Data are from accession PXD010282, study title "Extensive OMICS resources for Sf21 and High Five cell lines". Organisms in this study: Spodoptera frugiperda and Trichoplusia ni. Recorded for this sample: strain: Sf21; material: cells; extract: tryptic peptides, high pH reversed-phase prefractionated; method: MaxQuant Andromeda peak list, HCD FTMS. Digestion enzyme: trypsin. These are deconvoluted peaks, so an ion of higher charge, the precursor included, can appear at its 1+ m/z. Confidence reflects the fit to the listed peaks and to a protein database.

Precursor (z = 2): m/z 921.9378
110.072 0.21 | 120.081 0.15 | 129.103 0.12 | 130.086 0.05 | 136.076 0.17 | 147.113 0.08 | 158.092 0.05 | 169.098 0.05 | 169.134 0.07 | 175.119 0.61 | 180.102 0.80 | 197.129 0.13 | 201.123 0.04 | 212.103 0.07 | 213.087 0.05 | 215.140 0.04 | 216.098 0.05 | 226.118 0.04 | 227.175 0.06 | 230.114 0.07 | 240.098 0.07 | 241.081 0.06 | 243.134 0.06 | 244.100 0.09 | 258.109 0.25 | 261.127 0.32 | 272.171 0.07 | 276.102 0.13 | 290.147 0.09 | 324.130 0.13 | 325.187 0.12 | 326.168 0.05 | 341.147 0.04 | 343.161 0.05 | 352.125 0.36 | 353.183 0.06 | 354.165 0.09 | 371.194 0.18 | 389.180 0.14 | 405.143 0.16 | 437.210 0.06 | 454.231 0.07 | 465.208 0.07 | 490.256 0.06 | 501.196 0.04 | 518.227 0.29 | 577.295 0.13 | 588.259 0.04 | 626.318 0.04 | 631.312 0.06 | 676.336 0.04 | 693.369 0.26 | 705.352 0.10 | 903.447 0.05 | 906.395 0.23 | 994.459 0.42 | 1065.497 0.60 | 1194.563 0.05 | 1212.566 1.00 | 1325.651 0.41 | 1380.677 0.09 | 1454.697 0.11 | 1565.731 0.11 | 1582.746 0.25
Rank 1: LM[Oxidation]QEIFAAW[Dioxidation]QSTVDR, probable
Mods: oxidation on M2 and dioxidation on W9 | Monoisotopic mass: 1841.8618 Da | Matched intensity: 64% | From protein: 1-phosphatidylinositol 4-kinase (LOC118274492, A0A9R0DTC1) | Protein's organism: Spodoptera frugiperda | Precursor neutral mass: 1841.861 Da | Residues whose order the peaks leave open: L1-M2, A8-W9, S11-V13
Peak annotations:
  120.081 F immonium
  158.092 y1-17
  175.119 y1
  197.129 b2-64
  201.123 int. TV
  215.140 int. EI-28
  216.098 int. QS
  230.114 int. QE-28
  240.098 int. QE-18
  243.134 int. EI
  258.109 int. QE
  261.127 b2
  276.102 int. M[Oxidation]Q
  290.147 y2
  325.187 b3-64
  353.183 int. QEI-18
  371.194 int. QEI
  405.143 int. M[Oxidation]QE
  454.231 b4-64
  518.227 b4
  577.295 y5
  631.312 b5
  705.352 y6
  906.395 y7-17
  994.459 y8
  1065.497 y9
  1194.563 y10-18
  1212.566 y10
  1325.651 y11
  1454.697 y12
  1565.731 y13-17
  1582.746 y13